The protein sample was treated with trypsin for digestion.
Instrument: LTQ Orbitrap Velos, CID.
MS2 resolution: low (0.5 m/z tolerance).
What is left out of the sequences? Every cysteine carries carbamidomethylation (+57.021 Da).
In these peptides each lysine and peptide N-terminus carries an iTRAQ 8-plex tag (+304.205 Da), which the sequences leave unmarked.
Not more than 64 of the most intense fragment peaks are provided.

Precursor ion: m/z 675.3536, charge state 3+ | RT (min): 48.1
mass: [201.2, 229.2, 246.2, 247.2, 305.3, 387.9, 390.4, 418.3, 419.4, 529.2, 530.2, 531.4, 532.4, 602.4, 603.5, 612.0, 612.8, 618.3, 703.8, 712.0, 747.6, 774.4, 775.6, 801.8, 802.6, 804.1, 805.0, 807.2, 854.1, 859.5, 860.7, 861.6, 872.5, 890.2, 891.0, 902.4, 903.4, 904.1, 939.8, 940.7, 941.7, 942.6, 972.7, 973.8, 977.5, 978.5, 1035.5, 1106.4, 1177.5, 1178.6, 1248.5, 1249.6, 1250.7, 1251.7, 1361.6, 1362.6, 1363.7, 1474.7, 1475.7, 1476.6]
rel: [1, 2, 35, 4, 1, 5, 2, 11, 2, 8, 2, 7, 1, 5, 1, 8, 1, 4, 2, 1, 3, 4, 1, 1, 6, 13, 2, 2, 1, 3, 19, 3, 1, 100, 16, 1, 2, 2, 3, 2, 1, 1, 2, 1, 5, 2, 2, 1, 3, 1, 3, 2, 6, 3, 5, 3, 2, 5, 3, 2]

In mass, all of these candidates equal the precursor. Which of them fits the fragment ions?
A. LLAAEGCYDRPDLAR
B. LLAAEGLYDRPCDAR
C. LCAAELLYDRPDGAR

It is B, LLAAEGLYDRPCDAR. Count of matched b and y ions: 12 for A, 17 for B and 6 for C.

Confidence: 0.99
Fragment matches: 229.2 = y2-NH3+, 246.2 = y2+, 387.9 = y6++, 418.3 = b1+, 419.4 = b1+ 13C, 531.4 = b2+, 532.4 = b2+ 13C, 602.4 = b3+, 603.5 = b3+ 13C, 612.0 = y10++, 618.3 = y5+, 747.6 = y13++, 774.4 = y6+, 775.6 = y6+ 13C, 802.6 = b5+, 804.1 = y14++, 859.5 = b6+, 890.2 = b13++, 972.7 = b7+, 973.8 = b7+ 13C, 1250.7 = b9+, 1251.7 = b9+ 13C